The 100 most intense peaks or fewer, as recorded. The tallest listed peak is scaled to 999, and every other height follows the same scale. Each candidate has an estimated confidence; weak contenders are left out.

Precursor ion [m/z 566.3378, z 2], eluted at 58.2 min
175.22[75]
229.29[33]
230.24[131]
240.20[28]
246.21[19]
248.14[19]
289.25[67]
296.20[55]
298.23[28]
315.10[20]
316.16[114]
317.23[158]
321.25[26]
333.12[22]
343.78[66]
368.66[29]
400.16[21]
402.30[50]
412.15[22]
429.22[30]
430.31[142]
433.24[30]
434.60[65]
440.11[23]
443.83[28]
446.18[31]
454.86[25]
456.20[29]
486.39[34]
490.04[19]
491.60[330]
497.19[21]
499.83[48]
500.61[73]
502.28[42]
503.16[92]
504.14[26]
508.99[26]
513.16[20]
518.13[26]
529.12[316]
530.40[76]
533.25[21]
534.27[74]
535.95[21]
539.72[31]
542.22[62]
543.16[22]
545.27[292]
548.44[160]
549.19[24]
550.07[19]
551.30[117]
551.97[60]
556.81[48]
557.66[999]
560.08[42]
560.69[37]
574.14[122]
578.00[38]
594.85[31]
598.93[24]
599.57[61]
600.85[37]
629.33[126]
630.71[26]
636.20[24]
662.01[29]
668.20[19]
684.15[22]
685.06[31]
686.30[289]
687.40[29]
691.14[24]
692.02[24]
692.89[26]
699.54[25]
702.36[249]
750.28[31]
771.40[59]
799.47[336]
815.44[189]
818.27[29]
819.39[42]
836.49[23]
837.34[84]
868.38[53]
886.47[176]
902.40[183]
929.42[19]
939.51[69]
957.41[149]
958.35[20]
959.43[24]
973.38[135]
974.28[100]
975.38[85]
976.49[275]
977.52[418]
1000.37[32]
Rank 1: [TMT6plex]-SIQAGLSAR
Conf.: confident
Next best: n/a
PTMs: a TMT 6/10/11-plex tag on the N-terminus; Chemical formula: C45[13C]4H87N14[15N]O15; Calculated mass: 1130.6611 Da; Precursor mass error: -0.0 ppm; Intensity explained: 44%; Bond coverage: 8 of 8; Source protein: Narbonolide/10-deoxymethynolide synthase PikA1 (PAPYR_8948, A0ABQ8U9J5); Protein positions: 5715-5723; Species: Paratrimastix pyriformis; Neutral mass: 1130.661 Da; Cleavage: one end was not made by the enzyme
Annotation: 246.21 y2, 333.12 y3, 446.18 y4, 503.16 y5, 574.14 y6, 702.36 y7, 815.44 y8, 317.23 b1, 430.31 b2, 629.33 b4, 686.30 b5, 799.47 b6, 886.47 b7, 957.41 b8, 316.16 y3-NH3, 429.22 y4-NH3, 412.15 b2-H2O, 868.38 b7-H2O, 939.51 b8-H2O, 289.25 a1, 402.30 a2, 530.40 a3, 557.66 parent-H2O 2+, 504.14 y5 13C, 687.40 b5 13C, 958.35 b8 13C

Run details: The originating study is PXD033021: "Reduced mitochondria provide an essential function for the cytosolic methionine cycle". Sample source (organism): Paratrimastix pyriformis. Sample conditions: material: cells; tmt channels: differential centrifugation subcellular fractions (LOPIT). Digestion of the proteins employed trypsin. Instrument used: Orbitrap Fusion. Fragmentation used: CID. The fragment scans are low resolution (about ±0.5 m/z).